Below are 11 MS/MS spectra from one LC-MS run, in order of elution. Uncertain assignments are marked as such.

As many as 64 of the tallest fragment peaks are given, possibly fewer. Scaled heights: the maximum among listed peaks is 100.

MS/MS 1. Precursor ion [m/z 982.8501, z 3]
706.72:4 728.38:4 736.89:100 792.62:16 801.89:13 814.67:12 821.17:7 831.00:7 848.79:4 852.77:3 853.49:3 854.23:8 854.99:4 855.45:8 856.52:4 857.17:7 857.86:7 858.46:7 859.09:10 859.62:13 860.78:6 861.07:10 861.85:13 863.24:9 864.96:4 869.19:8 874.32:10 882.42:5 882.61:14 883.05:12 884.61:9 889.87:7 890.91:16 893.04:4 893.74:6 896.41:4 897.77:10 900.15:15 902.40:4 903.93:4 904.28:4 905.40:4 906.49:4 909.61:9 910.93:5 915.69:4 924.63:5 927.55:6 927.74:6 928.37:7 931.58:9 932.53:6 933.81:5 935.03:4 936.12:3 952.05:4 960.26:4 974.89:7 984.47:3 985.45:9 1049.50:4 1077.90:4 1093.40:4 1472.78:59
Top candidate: unidentified

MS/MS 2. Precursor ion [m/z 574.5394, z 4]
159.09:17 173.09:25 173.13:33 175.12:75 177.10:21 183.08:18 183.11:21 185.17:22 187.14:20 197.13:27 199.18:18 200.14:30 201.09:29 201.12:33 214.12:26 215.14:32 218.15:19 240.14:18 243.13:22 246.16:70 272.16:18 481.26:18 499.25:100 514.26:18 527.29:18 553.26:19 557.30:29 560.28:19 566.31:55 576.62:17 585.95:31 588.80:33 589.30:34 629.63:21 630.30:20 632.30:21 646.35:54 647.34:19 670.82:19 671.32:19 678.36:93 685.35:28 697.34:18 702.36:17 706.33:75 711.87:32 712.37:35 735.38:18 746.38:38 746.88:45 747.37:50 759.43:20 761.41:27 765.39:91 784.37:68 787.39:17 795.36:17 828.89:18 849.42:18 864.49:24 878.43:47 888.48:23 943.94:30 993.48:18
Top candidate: EAIVNSC(cam)VFVHQTLHQAN(deam)AR, probability 0.80 or EAIVNSC(cam)VFVHQTLHQ(deam)ANAR, probability 0.10
Fragment matches under the best match: 175.12 = y1+, 246.16 = y2+, 560.28 = y5+, 697.34 = y6+, 588.80 = y10++, 711.87 = y12++, 201.09 = b2+, 183.08 = b2-H2O+, 173.09 = a2+, 589.30 = y10++ isotope, 712.37 = y12++ isotope

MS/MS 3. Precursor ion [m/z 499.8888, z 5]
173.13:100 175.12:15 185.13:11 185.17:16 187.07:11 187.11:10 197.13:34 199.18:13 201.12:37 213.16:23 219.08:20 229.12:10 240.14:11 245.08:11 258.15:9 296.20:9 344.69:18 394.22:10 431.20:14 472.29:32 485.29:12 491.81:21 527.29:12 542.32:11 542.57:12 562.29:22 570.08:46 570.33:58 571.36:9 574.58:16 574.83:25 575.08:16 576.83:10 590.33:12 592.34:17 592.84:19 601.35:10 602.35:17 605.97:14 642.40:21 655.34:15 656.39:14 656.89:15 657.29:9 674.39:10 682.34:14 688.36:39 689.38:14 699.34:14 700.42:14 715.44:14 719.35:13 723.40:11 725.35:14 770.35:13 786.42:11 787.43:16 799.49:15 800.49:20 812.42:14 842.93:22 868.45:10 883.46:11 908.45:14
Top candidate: no reliable match

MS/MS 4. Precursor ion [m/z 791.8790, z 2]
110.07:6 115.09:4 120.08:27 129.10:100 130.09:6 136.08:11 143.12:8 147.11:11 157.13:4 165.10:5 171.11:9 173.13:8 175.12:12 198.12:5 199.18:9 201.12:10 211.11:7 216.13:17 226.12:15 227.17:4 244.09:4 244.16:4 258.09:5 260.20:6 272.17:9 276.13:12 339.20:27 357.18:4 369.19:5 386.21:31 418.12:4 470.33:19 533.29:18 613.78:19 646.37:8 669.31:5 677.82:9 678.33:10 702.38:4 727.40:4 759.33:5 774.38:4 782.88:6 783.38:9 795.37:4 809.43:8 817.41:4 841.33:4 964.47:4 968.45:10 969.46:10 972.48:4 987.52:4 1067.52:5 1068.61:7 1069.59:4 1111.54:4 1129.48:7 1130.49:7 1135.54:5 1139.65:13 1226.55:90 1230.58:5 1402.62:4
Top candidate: (fo)-LSKPC(cam)C(cam)YIFPGGR, probability 0.75 or LS(fo)KPC(cam)C(cam)YIFPGGR, probability 0.10
Fragment matches under the best match: 175.12 = y1+, 386.21 = y4+, 533.29 = y5+, 646.37 = y6+, 809.43 = y7+, 969.46 = y8+, 1129.48 = y9+, 1226.55 = y10+, 613.78 = y10++, 677.82 = y11++, 369.19 = y4-NH3+, 669.31 = y11-NH3++, 211.11 = b2-H2O+, 339.20 = b3-H2O+, 201.12 = a2+, 782.88 = prec-H2O++, 783.38 = prec-NH3++, 198.12 = int(SK-H2O), 216.13 = int(SK), 258.09 = int(PC(cam)), 418.12 = int(PC(cam)C(cam)), 841.33 = int(PC(cam)C(cam)YIF), 120.08 = imm F, 136.08 = imm Y, 678.33 = y11++ isotope, 1130.49 = y9+ isotope

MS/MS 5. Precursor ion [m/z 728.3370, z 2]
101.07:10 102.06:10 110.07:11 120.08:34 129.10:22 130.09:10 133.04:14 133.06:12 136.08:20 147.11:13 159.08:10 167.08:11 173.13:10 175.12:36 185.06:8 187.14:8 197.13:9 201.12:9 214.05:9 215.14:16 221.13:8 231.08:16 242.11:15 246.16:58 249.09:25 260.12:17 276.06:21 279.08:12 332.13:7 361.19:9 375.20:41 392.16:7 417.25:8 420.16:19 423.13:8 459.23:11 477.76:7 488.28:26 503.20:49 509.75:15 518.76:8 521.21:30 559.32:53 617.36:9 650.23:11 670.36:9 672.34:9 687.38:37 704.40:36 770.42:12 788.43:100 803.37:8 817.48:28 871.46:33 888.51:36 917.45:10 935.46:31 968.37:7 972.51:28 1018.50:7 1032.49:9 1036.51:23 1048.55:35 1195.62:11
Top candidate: C(pyrocam)YLTM(ox)TQALEAR, probability 0.70
Fragment matches: 175.12 = y1+, 246.16 = y2+, 375.20 = y3+, 488.28 = y4+, 559.32 = y5+, 687.38 = y6+, 788.43 = y7+, 935.46 = y8+, 1036.51 = y9+, 518.76 = y9++, 420.16 = b3+, 521.21 = b4+, 670.36 = y6-NH3+, 770.42 = y7-H2O+, 871.46 = y8-CH4SO+, 917.45 = y8-H2O+, 459.23 = y8-H2O++, 972.51 = y9-CH4SO+, 1018.50 = y9-H2O+, 509.75 = y9-H2O++, 503.20 = b4-H2O+, 650.23 = b5-H2O+, 279.08 = a2+, 392.16 = a3+, 187.14 = int(LT-CO), 197.13 = int(LT-H2O), 215.14 = int(LT), 231.08 = int(TM(ox)-H2O), 249.09 = int(TM(ox)), 101.07 = imm Q, 102.06 = imm E, 136.08 = imm Y

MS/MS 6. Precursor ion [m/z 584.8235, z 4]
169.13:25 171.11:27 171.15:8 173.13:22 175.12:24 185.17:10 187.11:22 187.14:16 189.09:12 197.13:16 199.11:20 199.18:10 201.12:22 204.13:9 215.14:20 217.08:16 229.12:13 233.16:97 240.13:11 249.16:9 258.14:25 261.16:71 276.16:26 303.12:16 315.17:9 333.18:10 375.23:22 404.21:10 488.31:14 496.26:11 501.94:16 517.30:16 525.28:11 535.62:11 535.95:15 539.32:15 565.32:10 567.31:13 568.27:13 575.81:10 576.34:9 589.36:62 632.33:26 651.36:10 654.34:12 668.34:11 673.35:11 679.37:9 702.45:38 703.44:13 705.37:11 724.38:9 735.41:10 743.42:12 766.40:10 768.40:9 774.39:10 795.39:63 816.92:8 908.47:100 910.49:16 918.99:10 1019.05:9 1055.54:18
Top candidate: TPVSITEHPKINEWLTLVEK via the M+2 peak, probability 0.90
Monoisotopic mass: 2333.2631 Da
Fragment matches: 276.16 = y2+, 375.23 = y3+, 488.31 = y4+, 589.36 = y5+, 702.45 = y6+, 735.41 = y12++, 918.99 = y15++, 1019.05 = y17++, 199.11 = b2+, 816.92 = b14++, 258.14 = y2-H2O+, 910.49 = y15-NH3++, 171.11 = a2+, 768.40 = int(PKINEW)

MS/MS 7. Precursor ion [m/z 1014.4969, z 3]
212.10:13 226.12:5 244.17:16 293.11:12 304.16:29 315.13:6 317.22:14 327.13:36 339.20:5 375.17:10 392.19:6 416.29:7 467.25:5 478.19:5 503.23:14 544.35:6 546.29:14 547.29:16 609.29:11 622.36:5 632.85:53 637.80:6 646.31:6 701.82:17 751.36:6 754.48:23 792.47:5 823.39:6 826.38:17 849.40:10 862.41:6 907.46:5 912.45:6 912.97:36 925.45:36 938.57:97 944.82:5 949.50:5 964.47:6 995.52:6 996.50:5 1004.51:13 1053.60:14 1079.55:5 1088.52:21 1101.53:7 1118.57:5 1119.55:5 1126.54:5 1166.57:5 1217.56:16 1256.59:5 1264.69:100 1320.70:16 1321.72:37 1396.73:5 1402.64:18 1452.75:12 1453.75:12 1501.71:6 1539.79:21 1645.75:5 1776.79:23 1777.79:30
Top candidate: GLGHGAFGEVYEGQVSGMPNDPSPLQVAVK via the M+1 peak, probability 0.99
Monoisotopic mass: 3039.4760 Da
Fragment matches: 317.22 = y3+, 416.29 = y4+, 544.35 = y5+, 754.48 = y7+, 938.57 = y9+, 1053.60 = y10+, 1264.69 = y12+, 632.85 = y12++, 1452.75 = y14+, 1539.79 = y15+, 826.38 = b9+, 925.45 = b10+, 1088.52 = b11+, 1217.56 = b12+, 609.29 = b12++, 637.80 = b13++, 1402.64 = b14+, 701.82 = b14++, 1501.71 = b15+, 751.36 = b15++, 1645.75 = b17+, 823.39 = b17++, 1776.79 = b18+, 907.46 = b10-H2O+, 1256.59 = b13-H2O+, 212.10 = int(PN), 293.11 = int(YE), 315.13 = int(EGQ), 327.13 = int(PND), 339.20 = int(PLQ), 375.17 = int(VSGM), 478.19 = int(YEGQ), 622.36 = int(PSPLQV), 1453.75 = y14+ isotope, 1777.79 = b18+ isotope

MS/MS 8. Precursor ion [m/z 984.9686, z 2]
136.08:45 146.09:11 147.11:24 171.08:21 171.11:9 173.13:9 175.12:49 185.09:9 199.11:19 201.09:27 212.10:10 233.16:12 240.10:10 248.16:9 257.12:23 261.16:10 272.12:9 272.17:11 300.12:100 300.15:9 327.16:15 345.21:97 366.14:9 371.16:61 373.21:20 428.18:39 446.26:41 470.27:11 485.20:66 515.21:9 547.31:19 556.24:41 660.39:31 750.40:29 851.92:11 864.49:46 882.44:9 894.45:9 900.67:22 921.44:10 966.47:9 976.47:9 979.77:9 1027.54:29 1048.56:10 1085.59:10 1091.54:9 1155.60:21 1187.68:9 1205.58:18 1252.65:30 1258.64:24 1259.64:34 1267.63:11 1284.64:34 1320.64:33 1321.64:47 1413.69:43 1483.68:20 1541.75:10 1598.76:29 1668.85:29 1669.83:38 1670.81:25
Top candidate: (fo)-AAEAGGAEEQYGFLTTPTK, probability 0.90
Monoisotopic mass: 1967.9113 Da | Taxon: Homo sapiens
Fragment matches: 147.11 = y1+, 248.16 = y2+, 345.21 = y3+, 446.26 = y4+, 547.31 = y5+, 660.39 = y6+, 864.49 = y8+, 1027.54 = y9+, 1155.60 = y10+, 1284.64 = y11+, 1413.69 = y12+, 1541.75 = y14+, 1598.76 = y15+, 171.08 = b2+, 300.12 = b3+, 371.16 = b4+, 428.18 = b5+, 485.20 = b6+, 556.24 = b7+, 1267.63 = y11-NH3+, 272.12 = a3+, 171.11 = int(TP-CO), 199.11 = int(TP), 201.09 = int(AE), 233.16 = int(FL-CO), 257.12 = int(AGGA), 261.16 = int(FL), 136.08 = imm Y

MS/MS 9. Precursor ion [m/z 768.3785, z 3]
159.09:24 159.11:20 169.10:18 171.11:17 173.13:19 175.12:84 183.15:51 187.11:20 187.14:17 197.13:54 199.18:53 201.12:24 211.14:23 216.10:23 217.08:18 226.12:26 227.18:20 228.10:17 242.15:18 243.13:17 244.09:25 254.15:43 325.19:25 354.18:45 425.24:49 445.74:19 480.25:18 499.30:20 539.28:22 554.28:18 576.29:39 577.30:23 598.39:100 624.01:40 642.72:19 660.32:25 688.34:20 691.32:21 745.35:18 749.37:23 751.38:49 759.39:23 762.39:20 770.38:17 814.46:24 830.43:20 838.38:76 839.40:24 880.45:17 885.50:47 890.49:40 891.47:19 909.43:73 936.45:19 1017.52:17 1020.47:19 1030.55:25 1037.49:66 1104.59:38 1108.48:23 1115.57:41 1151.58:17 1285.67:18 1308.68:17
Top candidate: GTSEPVLDPQQIQAFDQLC(cam)R via the M+1 peak, probability 0.90
Monoisotopic mass: 2301.1059 Da | Taxon: Homo sapiens
Fragment matches: 175.12 = y1+, 576.29 = y4+, 691.32 = y5+, 838.38 = y6+, 909.43 = y7+, 1037.49 = y8+, 1020.47 = y8-NH3+, 228.10 = b3-H2O+, 762.39 = prec-NH3+++, 354.18 = int(PQQ), 425.24 = int(PVLD)

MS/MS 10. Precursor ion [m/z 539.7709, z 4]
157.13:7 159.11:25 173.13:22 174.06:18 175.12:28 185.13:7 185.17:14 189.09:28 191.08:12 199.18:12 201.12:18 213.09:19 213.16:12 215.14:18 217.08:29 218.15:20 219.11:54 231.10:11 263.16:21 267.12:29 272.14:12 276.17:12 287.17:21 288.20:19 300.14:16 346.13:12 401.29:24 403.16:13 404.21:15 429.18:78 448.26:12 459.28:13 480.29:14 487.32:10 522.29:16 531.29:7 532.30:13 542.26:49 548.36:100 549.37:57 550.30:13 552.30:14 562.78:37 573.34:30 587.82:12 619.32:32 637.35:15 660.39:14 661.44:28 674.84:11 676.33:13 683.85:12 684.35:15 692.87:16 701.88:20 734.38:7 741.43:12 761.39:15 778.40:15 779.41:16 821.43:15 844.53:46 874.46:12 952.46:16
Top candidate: (+26)-C(cam)LELFTELAEDKENYKK, probability 0.40
Fragment matches: 562.78 = y9++, 619.32 = y10++, 683.85 = y11++, 734.38 = y12++, 300.14 = b2+, 429.18 = b3+, 542.26 = b4+, 674.84 = y11-H2O++, 272.14 = a2+, 684.35 = y11++ isotope

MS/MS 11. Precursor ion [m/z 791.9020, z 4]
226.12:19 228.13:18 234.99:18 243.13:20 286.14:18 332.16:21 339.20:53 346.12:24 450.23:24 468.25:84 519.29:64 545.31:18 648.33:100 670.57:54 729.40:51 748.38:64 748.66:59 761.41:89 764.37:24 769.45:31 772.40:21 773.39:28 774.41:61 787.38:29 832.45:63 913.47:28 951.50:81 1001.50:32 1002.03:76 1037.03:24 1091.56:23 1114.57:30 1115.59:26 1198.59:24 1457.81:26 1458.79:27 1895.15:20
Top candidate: GLDIKQEELGDLVDKEM(ox)AATSAAIETATAR via the M+2 peak, probability 0.80 or GLDIKQEELGDLVDKEM(ox)AATSAAIEAATTR via the M+2 peak, probability 0.10
Fragment matches under the best match: 519.29 = y5+, 648.33 = y6+, 761.41 = y7+, 832.45 = y8+, 1091.56 = y11+, 286.14 = b3+, 913.47 = b8+, 1198.59 = b11+

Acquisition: Organisms in this study: Homo sapiens and Mus musculus. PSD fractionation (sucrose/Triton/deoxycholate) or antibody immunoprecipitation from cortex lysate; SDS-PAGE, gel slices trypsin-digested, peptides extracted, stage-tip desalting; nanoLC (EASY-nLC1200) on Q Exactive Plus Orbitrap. Recorded for this sample: strain: hiPSC-derived induced neurons; material: induced neurons; time: 3 weeks; extract: postsynaptic density fraction. Enzyme used for proteolysis: trypsin. Fragmentation | HCD.